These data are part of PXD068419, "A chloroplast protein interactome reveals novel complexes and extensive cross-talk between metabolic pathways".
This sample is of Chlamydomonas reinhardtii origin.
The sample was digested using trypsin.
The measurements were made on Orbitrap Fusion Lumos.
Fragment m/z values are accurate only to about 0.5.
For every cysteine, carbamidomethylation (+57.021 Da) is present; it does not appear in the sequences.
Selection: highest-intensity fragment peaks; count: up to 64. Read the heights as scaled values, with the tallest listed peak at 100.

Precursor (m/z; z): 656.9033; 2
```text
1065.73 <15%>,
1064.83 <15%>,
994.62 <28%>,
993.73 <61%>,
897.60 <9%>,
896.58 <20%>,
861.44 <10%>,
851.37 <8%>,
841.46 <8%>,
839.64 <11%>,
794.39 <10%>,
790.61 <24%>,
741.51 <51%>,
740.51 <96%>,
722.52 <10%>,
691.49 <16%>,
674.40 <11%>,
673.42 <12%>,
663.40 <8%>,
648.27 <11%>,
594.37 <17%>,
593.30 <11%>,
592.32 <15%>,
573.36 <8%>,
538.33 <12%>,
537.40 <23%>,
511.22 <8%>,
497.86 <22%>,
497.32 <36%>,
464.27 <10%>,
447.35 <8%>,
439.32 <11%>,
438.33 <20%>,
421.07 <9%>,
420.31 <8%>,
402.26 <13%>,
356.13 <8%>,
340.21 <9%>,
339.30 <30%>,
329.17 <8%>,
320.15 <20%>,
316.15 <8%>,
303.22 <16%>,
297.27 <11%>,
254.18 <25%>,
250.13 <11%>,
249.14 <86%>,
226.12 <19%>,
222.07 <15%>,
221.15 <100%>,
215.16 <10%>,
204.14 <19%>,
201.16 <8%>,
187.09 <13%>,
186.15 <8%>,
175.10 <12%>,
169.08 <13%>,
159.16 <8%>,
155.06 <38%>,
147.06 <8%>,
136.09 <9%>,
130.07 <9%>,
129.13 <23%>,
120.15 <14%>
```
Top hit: TFAPGVPLKVVGK (99%)
Mods: none
Elemental formula: C63H105N15O15
Monoisotopic mass: 1311.7915 Da
Intensity explained: 54%
Cleavages seen: 9 of 12
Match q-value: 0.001
From protein: Aconitate hydratase, mitochondrial (CHLRE_01g042750v5, A0A2K3E7I5)
Location: 775-787
Precursor neutral mass: 1311.792 Da
Order taken from the database: T1-F2, P7-K9
Peaks accounted for: {"221.15": "a2", "740.51": "y7", "249.14": "b2", "993.73": "y10", "741.51": "y7 M+1", "497.32": "y10++", "994.62": "y10 M+1", "129.13": "y1-H2O", "896.58": "y9", "320.15": "b3", "204.14": "y2", "303.22": "y3", "1064.83": "y11", "120.15": "immonium F", "187.09": "y2-NH3", "402.26": "y4", "839.64": "y8", "897.60": "y9 M+1", "186.15": "y2-H2O", "147.06": "y1", "573.36": "b6", "420.31": "y8++"}